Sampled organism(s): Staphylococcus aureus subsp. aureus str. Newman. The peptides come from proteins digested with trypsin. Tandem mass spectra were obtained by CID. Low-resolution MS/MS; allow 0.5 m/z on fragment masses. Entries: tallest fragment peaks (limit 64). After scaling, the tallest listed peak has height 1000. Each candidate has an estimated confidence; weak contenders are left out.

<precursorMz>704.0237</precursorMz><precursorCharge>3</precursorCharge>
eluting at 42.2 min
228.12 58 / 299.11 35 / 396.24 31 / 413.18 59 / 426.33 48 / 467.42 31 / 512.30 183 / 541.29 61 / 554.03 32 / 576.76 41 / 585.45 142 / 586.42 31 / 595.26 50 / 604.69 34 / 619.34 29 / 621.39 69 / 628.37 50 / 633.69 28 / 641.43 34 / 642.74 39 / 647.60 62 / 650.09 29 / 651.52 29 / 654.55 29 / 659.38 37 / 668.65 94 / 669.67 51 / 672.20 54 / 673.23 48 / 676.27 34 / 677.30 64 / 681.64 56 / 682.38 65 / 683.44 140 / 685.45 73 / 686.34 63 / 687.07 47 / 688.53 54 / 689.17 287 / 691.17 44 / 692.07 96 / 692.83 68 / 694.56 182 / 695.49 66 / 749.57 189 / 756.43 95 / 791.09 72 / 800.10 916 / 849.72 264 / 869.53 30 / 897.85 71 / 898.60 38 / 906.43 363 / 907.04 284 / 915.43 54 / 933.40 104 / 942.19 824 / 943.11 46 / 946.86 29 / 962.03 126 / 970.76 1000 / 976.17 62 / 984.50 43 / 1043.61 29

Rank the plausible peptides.
(+57.02)-LGANVTVNDGKDLSQDAHAK
Reliability: 85%
Next best: other, 15%

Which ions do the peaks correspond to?
y(19)^2 970.76
y(15)^2 800.10
y(18)^2 942.19
y(17)^2 906.43
y(16)^2 849.72
y(14)^2 749.57
b(5) 512.30
b(7)-H2O 694.56
y(11)^2 585.45
y(18)-H2O^2 or y(18)-NH3^2 933.40
y(7) 756.43
b(12)^2 621.39
b(7)-H2O M+1 695.49
y(5) 541.29
b(4) 413.18
b(2) 228.12
y(4) 426.33
y(9) 984.50
b(3) 299.11

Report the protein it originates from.
UDP-N-acetylmuramoylalanine--D-glutamate ligase (murD, A6QG83), residues 31 to 50.

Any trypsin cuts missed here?
Cleavage did not occur after K11; the total is 1.

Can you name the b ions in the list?
b2, b3, b4, b5 and b12.